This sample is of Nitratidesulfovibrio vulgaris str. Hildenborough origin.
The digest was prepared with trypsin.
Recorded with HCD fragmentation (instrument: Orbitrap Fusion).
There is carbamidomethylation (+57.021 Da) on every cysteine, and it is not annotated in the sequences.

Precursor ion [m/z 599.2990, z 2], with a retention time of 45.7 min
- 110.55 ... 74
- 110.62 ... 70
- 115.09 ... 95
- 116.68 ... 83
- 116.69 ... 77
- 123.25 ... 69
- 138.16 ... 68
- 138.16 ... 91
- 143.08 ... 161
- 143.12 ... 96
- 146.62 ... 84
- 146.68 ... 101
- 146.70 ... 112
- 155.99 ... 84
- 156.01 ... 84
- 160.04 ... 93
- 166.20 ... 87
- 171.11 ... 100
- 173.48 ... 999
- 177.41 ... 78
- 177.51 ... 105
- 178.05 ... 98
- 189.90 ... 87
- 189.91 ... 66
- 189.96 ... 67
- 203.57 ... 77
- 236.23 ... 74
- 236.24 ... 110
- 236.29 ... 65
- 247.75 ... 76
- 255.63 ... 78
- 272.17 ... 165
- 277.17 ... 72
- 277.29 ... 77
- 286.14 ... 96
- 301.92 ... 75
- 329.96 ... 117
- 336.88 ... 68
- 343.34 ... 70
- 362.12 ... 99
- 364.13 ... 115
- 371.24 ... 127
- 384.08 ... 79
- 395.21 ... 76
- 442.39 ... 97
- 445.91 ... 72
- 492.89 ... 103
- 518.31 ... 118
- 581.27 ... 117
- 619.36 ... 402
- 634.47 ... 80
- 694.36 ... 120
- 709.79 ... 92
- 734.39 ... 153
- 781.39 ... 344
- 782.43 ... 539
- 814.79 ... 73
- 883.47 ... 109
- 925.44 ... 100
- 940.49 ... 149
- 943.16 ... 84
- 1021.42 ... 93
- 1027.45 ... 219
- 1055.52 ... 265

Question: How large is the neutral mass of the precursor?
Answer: 1196.583 Da, found by subtracting 1.00728 from the m/z and multiplying the difference by 2.

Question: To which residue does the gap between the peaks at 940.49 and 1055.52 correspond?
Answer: Difference 115.03, in line with aspartate (D) (residue mass 115.03).

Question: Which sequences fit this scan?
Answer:
1) AADGTYTFVPR (prob. 0.99)

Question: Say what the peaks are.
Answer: [(115.09, "a2"), (143.08, "b2"), (272.17, "y2"), (371.24, "y3"), (518.31, "y4"), (619.36, "y5"), (782.43, "y6"), (883.47, "y7"), (940.49, "y8"), (1055.52, "y9")]
Apparently also in the isolation window: VADMSLADYGR [z=2] - b2 171.11, b3 286.14, y3 395.21, y5 581.27, y6 694.36, y7 781.39